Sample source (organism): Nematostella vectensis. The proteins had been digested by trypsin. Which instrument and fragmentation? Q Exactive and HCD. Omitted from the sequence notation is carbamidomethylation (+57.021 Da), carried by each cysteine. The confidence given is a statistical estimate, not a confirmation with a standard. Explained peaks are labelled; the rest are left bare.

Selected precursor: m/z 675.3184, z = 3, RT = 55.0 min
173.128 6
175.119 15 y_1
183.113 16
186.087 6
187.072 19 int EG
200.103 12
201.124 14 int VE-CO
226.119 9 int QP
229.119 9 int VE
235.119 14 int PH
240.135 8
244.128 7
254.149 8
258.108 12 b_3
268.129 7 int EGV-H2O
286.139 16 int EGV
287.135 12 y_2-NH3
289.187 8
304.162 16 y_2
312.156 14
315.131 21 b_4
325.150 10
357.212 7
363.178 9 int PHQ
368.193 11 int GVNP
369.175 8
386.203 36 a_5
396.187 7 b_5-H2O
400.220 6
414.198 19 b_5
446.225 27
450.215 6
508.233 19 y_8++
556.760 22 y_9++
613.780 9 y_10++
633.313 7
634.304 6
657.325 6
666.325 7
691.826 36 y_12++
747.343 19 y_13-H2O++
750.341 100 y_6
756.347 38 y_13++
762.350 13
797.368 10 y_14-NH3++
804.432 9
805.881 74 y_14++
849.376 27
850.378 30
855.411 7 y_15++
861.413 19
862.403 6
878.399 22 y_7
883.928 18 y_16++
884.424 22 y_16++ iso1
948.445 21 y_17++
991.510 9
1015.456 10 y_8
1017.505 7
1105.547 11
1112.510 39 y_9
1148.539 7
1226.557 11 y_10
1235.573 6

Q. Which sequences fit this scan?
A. GAEGVVEGVNPHQPGYEER, 99%